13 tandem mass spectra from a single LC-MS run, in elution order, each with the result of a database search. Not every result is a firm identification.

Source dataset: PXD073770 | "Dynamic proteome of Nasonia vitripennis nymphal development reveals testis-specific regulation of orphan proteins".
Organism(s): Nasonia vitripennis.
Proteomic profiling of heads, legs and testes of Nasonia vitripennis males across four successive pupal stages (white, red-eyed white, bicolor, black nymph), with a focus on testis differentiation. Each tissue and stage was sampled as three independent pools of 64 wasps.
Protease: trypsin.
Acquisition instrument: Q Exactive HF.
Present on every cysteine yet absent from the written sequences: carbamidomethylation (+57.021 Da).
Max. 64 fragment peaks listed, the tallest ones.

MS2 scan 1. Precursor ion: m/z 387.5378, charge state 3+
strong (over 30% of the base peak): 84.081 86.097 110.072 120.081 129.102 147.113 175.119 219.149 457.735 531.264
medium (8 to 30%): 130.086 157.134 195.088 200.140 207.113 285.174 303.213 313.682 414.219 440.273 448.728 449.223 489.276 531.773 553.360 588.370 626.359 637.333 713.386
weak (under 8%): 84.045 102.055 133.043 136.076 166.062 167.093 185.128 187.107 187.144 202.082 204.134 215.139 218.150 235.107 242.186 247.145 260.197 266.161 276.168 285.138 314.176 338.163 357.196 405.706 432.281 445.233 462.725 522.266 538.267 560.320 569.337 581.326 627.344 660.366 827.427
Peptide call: VFSNCIHKR, secure, 99%
Mass error: -0.4 ppm
Share of listed intensity explained: 59%
Backbone bonds with an ion: 8 of 8
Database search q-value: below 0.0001
Precursor neutral mass: 1159.592 Da
Assignments: {"F immonium": 120.081, "L/I immonium": 86.097, "y7^2+": 457.735, "H immonium": 110.072, "y8^2+": 531.264, "y1": 175.119, "K-NH3 immonium": 84.081, "a2": 219.149, "y3": 440.273, "y7-NH3^2+": 449.223, "y2": 303.213, "y4": 553.360, "y5": 713.386, "y6^2+": 414.219, "y7-H2O^2+": 448.728, "int FS-CO": 207.113, "y5^2+": 357.196, "b2": 247.145, "int SN": 202.082, "y8-H2O^2+": 522.266, "int FS": 235.107, "C(cam) immonium": 133.043, "int HK": 266.161, "y6": 827.427, "y6-NH3^2+": 405.706}

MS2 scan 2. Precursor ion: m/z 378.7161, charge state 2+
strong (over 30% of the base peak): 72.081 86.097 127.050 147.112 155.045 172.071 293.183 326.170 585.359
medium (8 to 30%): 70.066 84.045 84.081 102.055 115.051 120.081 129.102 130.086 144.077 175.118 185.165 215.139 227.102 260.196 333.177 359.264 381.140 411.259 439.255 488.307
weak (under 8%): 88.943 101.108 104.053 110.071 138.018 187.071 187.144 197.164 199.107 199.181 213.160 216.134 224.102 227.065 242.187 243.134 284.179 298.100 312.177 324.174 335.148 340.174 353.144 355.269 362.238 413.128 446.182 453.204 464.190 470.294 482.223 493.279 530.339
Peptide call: GNPEVIK, secure, 99%
Mass error: -0.1 ppm
Share of listed intensity explained: 78%
Backbone bonds with an ion: 5 of 6
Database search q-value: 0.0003
Precursor neutral mass: 755.418 Da
Assignments: {"y5^2+": 293.183, "y5": 585.359, "b2": 172.071, "b2-NH3": 155.045, "L/I immonium": 86.097, "int PEV": 326.170, "y1": 147.112, "V immonium": 72.081, "P immonium": 70.066, "int PE": 227.102, "y1-H2O": 129.102, "K-NH3 immonium": 84.081, "y3": 359.264, "y2": 260.196, "int PEVI": 439.255, "y1-NH3": 130.086, "int VI-CO": 185.165, "E immonium": 102.055, "y4": 488.307, "a2": 144.077, "E-H2O immonium": 84.045, "b4-NH3": 381.140, "int PE-CO": 199.107, "y4-H2O": 470.294, "int VI": 213.160, "y5-H2O^2+": 284.179, "y2-H2O": 242.187, "K immonium": 101.108}

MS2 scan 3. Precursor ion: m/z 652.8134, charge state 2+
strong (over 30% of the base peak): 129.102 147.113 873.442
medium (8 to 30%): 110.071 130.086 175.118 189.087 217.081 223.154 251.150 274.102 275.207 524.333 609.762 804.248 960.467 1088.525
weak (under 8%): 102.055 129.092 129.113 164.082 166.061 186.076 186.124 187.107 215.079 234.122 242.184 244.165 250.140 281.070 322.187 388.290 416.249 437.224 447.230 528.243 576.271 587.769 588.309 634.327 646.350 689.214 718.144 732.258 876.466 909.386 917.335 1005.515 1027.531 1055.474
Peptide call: SEGASPSIESANR, probable, 90%
Mass error: +9.1 ppm
Share of listed intensity explained: 26%
Backbone bonds with an ion: 7 of 12
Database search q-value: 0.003
Precursor neutral mass: 1303.612 Da
Assignments: {"y8": 873.442, "y9": 960.467, "y1": 175.118, "b3": 274.102, "y11": 1088.525, "a2": 189.087, "b2": 217.081, "E immonium": 102.055, "y5": 576.271, "y8^2+": 437.224, "R immonium": 129.113, "y4": 447.230}

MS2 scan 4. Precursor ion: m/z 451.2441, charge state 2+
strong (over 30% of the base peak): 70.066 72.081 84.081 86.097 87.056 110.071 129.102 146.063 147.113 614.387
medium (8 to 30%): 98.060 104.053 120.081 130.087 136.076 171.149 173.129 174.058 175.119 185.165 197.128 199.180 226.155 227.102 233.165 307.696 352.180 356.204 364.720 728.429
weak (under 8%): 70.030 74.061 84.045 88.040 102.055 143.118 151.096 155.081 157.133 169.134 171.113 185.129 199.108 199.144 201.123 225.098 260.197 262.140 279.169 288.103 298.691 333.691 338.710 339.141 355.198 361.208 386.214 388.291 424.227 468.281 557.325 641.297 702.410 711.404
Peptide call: (+42.01)-MNPEKLK, secure, 99%
Mass error: -0.3 ppm
Share of listed intensity explained: 62%
Backbone bonds with an ion: 5 of 6
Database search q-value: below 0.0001
Precursor neutral mass: 900.474 Da
Assignments: {"L/I immonium": 86.097, "y1-H2O": 129.102, "P immonium": 70.066, "K-NH3 immonium": 84.081, "N immonium": 87.056, "y5": 614.387, "a1": 146.063, "y1": 147.113, "b1": 174.058, "y5^2+": 307.696, "M immonium": 104.053, "y1-NH3": 130.087, "int PE": 227.102, "y6^2+": 364.720, "y6-NH3^2+": 356.204, "y6": 728.429, "y2": 260.197, "E immonium": 102.055, "E-H2O immonium": 84.045, "int PEK": 355.198, "int PEKL": 468.281, "int PE-CO": 199.108, "y3": 388.291, "y6-NH3": 711.404, "b2": 288.103, "y5-H2O^2+": 298.691}

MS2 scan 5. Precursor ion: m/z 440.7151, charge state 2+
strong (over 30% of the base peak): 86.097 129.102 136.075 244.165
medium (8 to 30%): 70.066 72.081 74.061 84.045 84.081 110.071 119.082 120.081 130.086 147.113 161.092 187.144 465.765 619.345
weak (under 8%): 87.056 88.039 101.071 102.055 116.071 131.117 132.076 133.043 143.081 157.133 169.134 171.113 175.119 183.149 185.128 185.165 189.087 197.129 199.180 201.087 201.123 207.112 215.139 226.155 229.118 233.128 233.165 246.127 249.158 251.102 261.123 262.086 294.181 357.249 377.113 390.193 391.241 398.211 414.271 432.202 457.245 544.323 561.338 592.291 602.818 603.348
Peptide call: TCDIFPK, secure, 99%
Mass error: -0.4 ppm
Share of listed intensity explained: 55%
Backbone bonds with an ion: 5 of 6
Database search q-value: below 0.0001
Precursor neutral mass: 879.416 Da
Assignments: {"L/I immonium": 86.097, "y1-H2O": 129.102, "y2": 244.165, "F immonium": 120.081, "P immonium": 70.066, "K-NH3 immonium": 84.081, "a1": 74.061, "y1": 147.113, "y1-NH3": 130.086, "y5": 619.345, "y6^2+": 390.193, "D immonium": 88.039, "precursor-NH3^2+": 432.202, "y2-H2O": 226.155, "C(cam) immonium": 133.043, "int DI-CO": 201.123, "b2": 262.086, "b3": 377.113, "int DI": 229.118}

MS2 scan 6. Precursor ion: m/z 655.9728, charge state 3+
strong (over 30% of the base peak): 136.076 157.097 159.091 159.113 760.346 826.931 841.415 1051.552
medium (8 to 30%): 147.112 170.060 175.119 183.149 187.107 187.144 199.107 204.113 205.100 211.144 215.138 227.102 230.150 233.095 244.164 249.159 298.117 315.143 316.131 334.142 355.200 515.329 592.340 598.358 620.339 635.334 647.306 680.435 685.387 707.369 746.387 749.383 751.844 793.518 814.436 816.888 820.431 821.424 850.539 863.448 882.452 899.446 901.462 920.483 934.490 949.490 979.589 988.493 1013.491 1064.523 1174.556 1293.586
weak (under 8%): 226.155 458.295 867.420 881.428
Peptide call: TMTLPENDDELDSTTKR, secure, 99%
Mass error: -1.6 ppm
Share of listed intensity explained: 28%
Backbone bonds with an ion: 9 of 16
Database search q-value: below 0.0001
Precursor neutral mass: 1964.897 Da
Assignments: {"y13^2+": 760.346, "a2": 205.100, "b3-H2O": 316.131, "b2": 233.095, "y1": 175.119, "b3": 334.142, "y6": 707.369, "y5": 592.340, "y13-NH3^2+": 751.844, "y11^2+": 647.306, "y11": 1293.586, "y8": 949.490, "y9": 1064.523, "y14^2+": 816.888, "y15^2+": 867.420}

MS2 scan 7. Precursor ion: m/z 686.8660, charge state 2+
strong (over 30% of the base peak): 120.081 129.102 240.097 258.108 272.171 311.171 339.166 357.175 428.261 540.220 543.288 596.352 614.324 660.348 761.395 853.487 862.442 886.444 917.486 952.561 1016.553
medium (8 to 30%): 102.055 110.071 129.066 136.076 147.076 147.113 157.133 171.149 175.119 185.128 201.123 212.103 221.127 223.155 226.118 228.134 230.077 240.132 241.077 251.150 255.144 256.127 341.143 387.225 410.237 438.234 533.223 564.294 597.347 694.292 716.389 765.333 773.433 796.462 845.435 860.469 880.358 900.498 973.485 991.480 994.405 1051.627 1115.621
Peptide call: EQVVGSLPQM(+15.99)IR, secure, 99%
Mass error: -0.4 ppm
Share of listed intensity explained: 47%
Backbone bonds with an ion: 7 of 11
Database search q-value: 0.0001
Precursor neutral mass: 1371.717 Da
Assignments: {"y8": 917.486, "b2": 258.108, "y5": 660.348, "b2-H2O": 240.097, "b3-H2O": 339.166, "y8-CH4SO": 853.487, "y9": 1016.553, "b3": 357.175, "y9-CH4SO": 952.561, "y5-CH4SO": 596.352, "y1": 175.119, "y10": 1115.621, "a1": 102.055, "y10-CH4SO": 1051.627, "y7": 860.469, "y6": 773.433, "b4-H2O": 438.234, "y7-CH4SO": 796.462}

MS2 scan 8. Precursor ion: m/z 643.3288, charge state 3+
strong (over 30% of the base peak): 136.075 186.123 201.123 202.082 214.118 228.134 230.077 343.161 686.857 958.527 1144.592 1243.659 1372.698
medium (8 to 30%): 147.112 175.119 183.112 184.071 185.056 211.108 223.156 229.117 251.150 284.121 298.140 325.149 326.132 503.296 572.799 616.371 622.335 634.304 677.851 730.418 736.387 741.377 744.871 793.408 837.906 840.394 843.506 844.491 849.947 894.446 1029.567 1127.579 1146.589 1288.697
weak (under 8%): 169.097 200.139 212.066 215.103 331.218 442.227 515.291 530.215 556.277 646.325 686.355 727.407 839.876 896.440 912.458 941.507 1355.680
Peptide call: NDINVEVDADLNLNNKK, secure, 99%
Mass error: -0.1 ppm
Share of listed intensity explained: 73%
Backbone bonds with an ion: 13 of 16
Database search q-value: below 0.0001
Precursor neutral mass: 1926.965 Da
Assignments: {"b2": 230.077, "b3": 343.161, "y10": 1144.592, "a2": 202.082, "int NV-CO": 186.123, "int NV": 214.118, "int DI-CO": 201.123, "y11": 1243.659, "y12^2+": 686.857, "y12": 1372.698, "y8": 958.527, "int IN": 228.134, "y6": 730.418, "y9": 1029.567, "y1": 147.112, "y14^2+": 793.408, "y11^2+": 622.335, "y7": 843.506, "int DI": 229.117, "y13^2+": 736.387, "b3-NH3": 326.132, "y12-H2O^2+": 677.851, "y10-NH3": 1127.579, "y4": 503.296, "y15^2+": 849.947, "y10^2+": 572.799, "y5": 616.371, "b3-H2O": 325.149, "int IN-CO": 200.139, "b2-H2O": 212.066, "int VD": 215.103, "b5": 556.277, "y8-NH3": 941.507, "int DINV": 442.227, "y12-NH3": 1355.680, "y9^2+": 515.291}

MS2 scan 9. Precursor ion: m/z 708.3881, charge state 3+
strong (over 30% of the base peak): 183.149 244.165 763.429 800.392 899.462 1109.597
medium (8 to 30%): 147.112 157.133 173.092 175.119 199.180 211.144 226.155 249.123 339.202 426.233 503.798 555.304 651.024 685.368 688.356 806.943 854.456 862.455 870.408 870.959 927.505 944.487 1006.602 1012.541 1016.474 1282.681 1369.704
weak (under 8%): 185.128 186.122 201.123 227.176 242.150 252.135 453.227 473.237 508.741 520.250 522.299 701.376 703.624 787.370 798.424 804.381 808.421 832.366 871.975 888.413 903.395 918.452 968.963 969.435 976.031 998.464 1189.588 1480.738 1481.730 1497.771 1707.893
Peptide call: ATPLQSPGVEHPPVLQLDPK, probable, 90%
Mass error: +0.1 ppm
Share of listed intensity explained: 37%
Backbone bonds with an ion: 8 of 19
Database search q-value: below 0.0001
Precursor neutral mass: 2122.142 Da
Assignments: {"y2": 244.165, "y14^2+": 763.429, "int PLQ": 339.202, "y9": 1006.602, "y16-NH3^2+": 862.455, "y2-H2O": 226.155, "y15^2+": 806.943, "y1": 147.112, "y16^2+": 870.959, "y17^2+": 927.505, "int PLQS": 426.233, "y18^3+": 651.024, "b2": 173.092, "y9^2+": 503.798, "int PGVEH": 520.250, "y18^2+": 976.031, "b3-H2O": 252.135, "a3": 242.150, "y15-NH3^2+": 798.424}
Probable co-eluting peptide: LASYHSQTQPLVDYYALR/3 at m/z 709.03, with y1 175.119, b2 185.128, y4 522.299, y5 685.368, b7 787.370, y6 800.392, b8 888.413, y7 899.462, y8 1012.541, b9 1016.474, y9 1109.597

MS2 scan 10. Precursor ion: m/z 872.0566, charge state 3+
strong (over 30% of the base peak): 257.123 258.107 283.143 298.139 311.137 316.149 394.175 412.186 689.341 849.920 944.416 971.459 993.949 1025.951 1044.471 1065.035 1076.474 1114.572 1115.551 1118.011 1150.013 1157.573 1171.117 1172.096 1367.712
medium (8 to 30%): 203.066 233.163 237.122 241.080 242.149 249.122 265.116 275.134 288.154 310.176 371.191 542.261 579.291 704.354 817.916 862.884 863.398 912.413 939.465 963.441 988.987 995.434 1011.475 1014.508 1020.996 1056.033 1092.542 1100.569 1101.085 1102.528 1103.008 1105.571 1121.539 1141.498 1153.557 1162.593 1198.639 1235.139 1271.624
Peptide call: DSIFTYYNQEHREEMM(+15.99)TLYK, uncertain, 45% or DSIFTYYNQEHREEM(+15.99)MTLYK, uncertain, 45%
Localization is not certain.
Precursor neutral mass: 2613.148 Da
Assignments (first sequence): {"y16^2+": 1076.474, "b3-H2O": 298.139, "y17^2+": 1150.013, "y17-CH4SO^2+": 1118.011, "y16-CH4SO^2+": 1044.471, "y15^2+": 1025.951, "y14^2+": 944.416, "b3": 316.149, "int FTY-H2O": 394.175, "y15-CH4SO^2+": 993.949, "int FTY": 412.186, "b2": 203.066, "y2": 310.176, "y13^2+": 862.884, "y17-NH3^2+": 1141.498, "a3": 288.154}

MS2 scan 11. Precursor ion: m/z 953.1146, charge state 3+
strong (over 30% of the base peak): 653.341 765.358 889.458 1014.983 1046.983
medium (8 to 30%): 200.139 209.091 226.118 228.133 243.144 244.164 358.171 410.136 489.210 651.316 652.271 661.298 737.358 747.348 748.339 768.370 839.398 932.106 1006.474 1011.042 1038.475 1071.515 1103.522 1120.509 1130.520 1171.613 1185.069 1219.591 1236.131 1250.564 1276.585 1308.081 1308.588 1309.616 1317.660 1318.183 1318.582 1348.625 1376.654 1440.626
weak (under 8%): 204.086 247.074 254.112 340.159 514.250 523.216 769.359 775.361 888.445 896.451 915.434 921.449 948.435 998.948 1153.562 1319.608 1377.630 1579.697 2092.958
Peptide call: NKDMYIPSSLENFSTSM(+15.99)KDPAFYR, probable, 90%
Mass error: +4.2 ppm
Share of listed intensity explained: 60%
Backbone bonds with an ion: 10 of 23
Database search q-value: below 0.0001
Precursor neutral mass: 2856.322 Da
Assignments: {"y5": 653.341, "y18^2+": 1046.983, "b6": 765.358, "y18-CH4SO^2+": 1014.983, "b3": 358.171, "b2-NH3": 226.118, "b5": 652.271, "y22^2+ 13C": 1308.588, "y19^2+": 1103.522, "b2": 243.144, "int DMY": 410.136, "y6": 768.370, "y9": 1130.520, "y20^2+": 1185.069, "b4": 489.210, "y18-NH3^2+": 1038.475, "a6": 737.358, "y22^2+": 1308.081, "y21^2+": 1250.564, "b6-NH3": 748.339, "b6-H2O": 747.348, "y7": 896.451, "int DMYI": 523.216, "y13": 1579.697, "int PSSLE": 514.250, "y18": 2092.958, "int DM": 247.074, "b3-H2O": 340.159}

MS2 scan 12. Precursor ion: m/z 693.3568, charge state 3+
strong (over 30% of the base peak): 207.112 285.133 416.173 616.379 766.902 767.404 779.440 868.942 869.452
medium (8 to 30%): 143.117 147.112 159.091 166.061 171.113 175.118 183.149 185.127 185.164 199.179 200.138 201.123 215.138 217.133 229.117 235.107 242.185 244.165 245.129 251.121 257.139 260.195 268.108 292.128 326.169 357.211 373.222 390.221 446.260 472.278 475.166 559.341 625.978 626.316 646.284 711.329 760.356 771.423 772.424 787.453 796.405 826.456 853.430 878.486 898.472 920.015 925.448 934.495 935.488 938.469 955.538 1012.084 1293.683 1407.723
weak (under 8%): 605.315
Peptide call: FHMFTKEELQEVIKDIA, probable, 90%
Mass error: -3.3 ppm
Share of listed intensity explained: 22%
Backbone bonds with an ion: 6 of 16
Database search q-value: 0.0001
Precursor neutral mass: 2077.049 Da
Assignments: {"b2": 285.133, "b3": 416.173, "a2": 257.139, "y4": 446.260, "b12^2+": 760.356, "b15^2+": 938.469, "y7": 787.453, "int IKD": 357.211, "b5-H2O": 646.284, "y5": 559.341, "y8-NH3": 898.472, "y2-H2O": 185.127}

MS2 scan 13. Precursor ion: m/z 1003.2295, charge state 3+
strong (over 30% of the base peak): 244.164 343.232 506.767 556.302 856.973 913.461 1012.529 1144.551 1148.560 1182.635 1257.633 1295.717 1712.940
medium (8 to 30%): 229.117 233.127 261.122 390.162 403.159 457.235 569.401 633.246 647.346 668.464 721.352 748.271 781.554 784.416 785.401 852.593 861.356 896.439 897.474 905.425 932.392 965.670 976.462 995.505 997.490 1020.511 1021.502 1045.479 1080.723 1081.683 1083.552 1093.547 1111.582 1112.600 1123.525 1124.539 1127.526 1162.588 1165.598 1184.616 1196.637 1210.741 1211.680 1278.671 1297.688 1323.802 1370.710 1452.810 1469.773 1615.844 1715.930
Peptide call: DLKELNAEVVALPYENEDLALVIIVPK, secure, 99%
Mass error: +4.6 ppm
Share of listed intensity explained: 63%
Backbone bonds with an ion: 16 of 26
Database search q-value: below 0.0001
Precursor neutral mass: 3006.667 Da
Assignments: {"y15": 1712.940, "y2": 244.164, "b9": 1012.529, "b11": 1182.635, "y15^2+": 856.973, "b8": 913.461, "b12": 1295.717, "b9^2+": 506.767, "y3": 343.232, "b10^2+": 556.302, "int PY-CO": 233.127, "b10": 1111.582, "int PYE": 390.162, "y8": 852.593, "int PYENED": 748.271, "int PY": 261.122, "y5": 569.401, "y12": 1323.802, "b7": 784.416, "b9-NH3": 995.505, "b8^2+": 457.235, "y13": 1452.810, "y7": 781.554, "int PYENE": 633.246, "b12-NH3": 1278.671, "y9": 965.670, "y6": 668.464, "b2": 229.117, "b11-NH3": 1165.598, "y22-NH3^2+": 1196.637, "b8-NH3": 896.439}